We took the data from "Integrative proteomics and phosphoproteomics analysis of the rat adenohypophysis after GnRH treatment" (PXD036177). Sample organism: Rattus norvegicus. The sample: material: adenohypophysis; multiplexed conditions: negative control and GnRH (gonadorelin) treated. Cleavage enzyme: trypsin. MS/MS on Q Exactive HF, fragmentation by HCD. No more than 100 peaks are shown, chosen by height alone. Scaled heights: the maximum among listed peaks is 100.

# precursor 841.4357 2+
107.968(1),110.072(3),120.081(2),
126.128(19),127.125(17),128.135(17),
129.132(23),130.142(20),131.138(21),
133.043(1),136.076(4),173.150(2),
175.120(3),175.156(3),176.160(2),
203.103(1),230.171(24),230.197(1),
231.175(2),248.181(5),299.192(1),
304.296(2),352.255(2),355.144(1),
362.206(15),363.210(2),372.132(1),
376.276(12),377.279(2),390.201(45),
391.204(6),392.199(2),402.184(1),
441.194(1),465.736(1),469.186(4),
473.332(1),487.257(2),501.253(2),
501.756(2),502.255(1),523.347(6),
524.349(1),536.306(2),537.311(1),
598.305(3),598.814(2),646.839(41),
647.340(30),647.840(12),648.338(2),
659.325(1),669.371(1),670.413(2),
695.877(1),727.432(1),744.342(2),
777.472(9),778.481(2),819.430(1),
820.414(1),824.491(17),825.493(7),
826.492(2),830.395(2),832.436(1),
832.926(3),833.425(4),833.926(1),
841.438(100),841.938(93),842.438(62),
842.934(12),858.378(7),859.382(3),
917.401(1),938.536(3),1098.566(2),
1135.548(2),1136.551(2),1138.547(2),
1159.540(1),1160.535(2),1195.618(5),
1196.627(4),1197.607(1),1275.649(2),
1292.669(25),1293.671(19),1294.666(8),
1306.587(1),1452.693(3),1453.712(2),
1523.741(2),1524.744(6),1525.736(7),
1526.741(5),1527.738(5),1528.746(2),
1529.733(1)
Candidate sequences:
1. [+229.1629]-C[+57.0215]PPC[+57.0215]NPGFFK[+229.1629], probability 99%
Theoretical neutral mass: 1680.8522 Da | Precursor mass error: +2.8 ppm | Explained intensity: 87% | Bonds covered: 9 of 9 | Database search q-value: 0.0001 | Source protein: Endosome-lysosome associated apoptosis and autophagy regulator 1 (Elapor1, F1MAB2) | Order not shown by the fragments: none
Peak annotations:
120.081 imm F
126.128 tag reporter
127.125 tag reporter
128.135 tag reporter
129.132 tag reporter
130.142 tag reporter
131.138 tag reporter
133.043 imm C(cam)
230.171 intact tag
231.175 intact tag isotope
355.144 int PPC[+57.0215]
362.206 a1
363.210 a1 isotope
372.132 int PC[+57.0215]N
376.276 y1
377.279 y1 isotope
390.201 b1
391.204 b1 isotope
469.186 int PPC[+57.0215]N
487.257 b2
523.347 y2
524.349 y2 isotope
598.305 y8^2+
646.839 y9^2+
647.340 y9^2+ isotope
647.840 y9^2+ 2nd isotope
648.338 y9^2+ 3rd isotope
670.413 y3
727.432 y4
744.342 b4
824.491 y5
825.493 y5 isotope
826.492 y5 2nd isotope
832.436 precursor-H2O^2+
832.926 precursor-NH3^2+
833.425 precursor-NH3^2+ isotope
833.926 precursor-NH3^2+ 2nd isotope
841.438 precursor^2+
841.938 precursor^2+ isotope
842.438 precursor^2+ 2nd isotope
842.934 precursor^2+ 3rd isotope
858.378 b5
859.382 b5 isotope
938.536 y6
1098.566 y7
1159.540 b8
1160.535 b8 isotope
1195.618 y8
1196.627 y8 isotope
1275.649 y9-NH3
1292.669 y9
1293.671 y9 isotope
1294.666 y9 2nd isotope
1306.587 b9